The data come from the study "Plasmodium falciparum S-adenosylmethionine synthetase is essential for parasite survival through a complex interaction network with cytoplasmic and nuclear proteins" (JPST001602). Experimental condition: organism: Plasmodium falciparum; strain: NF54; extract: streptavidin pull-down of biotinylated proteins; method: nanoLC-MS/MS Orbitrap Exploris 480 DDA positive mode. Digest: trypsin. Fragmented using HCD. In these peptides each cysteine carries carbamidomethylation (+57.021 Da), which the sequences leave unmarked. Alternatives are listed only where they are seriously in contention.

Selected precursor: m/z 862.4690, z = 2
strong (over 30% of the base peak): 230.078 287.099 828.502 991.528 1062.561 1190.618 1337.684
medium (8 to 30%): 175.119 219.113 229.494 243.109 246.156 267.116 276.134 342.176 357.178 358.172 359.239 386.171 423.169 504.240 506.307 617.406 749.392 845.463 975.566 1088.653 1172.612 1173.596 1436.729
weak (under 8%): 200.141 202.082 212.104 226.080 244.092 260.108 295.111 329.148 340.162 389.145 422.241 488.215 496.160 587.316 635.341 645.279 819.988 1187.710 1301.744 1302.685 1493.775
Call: YMQNVLFPNPLLFK [confident, 99%]
Mods: none
Elemental formula: C84H126N18O19S
Theoretical neutral mass: 1722.9167 Da
Intensity explained: 16%
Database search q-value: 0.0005
Order not shown by the fragments: Y1-M2, P8-N9, P10-K14
Fragment matches:
mz,ion
267.116,a2+
295.111,b2+
423.169,b3+
617.406,y5+
828.502,y7+
975.566,y8+
1088.653,y9+
1187.710,y10+
1301.744,y11+